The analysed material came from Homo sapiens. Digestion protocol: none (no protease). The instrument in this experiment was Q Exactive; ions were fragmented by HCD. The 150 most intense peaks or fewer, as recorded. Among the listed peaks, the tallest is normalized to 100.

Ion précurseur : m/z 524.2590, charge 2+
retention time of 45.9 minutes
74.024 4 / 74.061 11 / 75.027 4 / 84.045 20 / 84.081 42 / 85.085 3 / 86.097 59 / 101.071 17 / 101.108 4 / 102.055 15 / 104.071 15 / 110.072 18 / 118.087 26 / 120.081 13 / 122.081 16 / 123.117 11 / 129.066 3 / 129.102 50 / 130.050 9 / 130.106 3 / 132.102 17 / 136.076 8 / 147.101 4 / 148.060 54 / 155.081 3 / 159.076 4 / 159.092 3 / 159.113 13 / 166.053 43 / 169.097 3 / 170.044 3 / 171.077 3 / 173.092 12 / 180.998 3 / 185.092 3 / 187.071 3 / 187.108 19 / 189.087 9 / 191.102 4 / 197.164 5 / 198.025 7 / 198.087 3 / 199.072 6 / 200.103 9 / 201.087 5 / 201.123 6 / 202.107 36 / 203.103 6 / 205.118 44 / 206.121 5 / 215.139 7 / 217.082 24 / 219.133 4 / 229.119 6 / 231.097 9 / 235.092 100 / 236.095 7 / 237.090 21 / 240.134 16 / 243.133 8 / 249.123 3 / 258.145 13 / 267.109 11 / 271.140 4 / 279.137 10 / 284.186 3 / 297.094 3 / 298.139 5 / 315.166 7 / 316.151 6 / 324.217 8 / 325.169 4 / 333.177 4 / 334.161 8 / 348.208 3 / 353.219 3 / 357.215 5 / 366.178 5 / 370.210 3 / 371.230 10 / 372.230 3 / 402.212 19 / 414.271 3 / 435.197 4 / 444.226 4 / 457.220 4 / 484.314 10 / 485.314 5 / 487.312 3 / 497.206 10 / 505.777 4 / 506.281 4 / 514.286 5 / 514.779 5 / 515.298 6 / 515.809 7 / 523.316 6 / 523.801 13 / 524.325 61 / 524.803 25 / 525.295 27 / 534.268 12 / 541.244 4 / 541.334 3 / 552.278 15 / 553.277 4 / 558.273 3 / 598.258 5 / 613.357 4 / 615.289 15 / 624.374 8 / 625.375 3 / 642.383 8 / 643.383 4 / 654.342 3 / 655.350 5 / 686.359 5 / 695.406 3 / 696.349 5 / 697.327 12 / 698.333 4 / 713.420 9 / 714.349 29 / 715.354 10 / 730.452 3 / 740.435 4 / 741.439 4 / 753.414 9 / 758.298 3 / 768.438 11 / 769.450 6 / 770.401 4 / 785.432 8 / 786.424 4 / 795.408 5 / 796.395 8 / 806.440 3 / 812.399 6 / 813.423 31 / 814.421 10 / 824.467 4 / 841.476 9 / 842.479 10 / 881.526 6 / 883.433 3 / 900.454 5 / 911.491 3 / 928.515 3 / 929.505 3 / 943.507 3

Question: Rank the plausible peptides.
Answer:
* KEWNGVVSE (99%)

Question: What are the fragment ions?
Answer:
m/z 235.092: y2+
m/z 148.060: y1+
m/z 84.081: K-NH3 immonium
m/z 813.423: b7+
m/z 217.082: y2-H2O+
m/z 84.045: E-H2O immonium
m/z 240.134: b2-H2O+
m/z 615.289: b5+
m/z 102.055: E immonium
m/z 258.145: b2+
m/z 697.327: b6-NH3+
m/z 814.421: b7+ isotope
m/z 130.050: y1-H2O+
m/z 334.161: y3+
m/z 785.432: a7+
m/z 796.395: b7-NH3+
m/z 236.095: y2+ isotope
m/z 316.151: y3-H2O+
m/z 795.408: b7-H2O+
m/z 900.454: b8+
m/z 598.258: b5-NH3+
m/z 696.349: b6-H2O+
m/z 271.140: internal NGV
m/z 698.333: b6-NH3+ isotope
m/z 457.220: internal WNGV
m/z 101.108: a1+
m/z 444.226: b3+
m/z 541.244: b4-NH3+
m/z 159.092: W immonium
m/z 85.085: K-NH3 immonium isotope
m/z 883.433: b8-NH3+
m/z 558.273: b4+
m/z 370.210: internal NGVV

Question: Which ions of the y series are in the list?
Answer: y1, y2 and y3.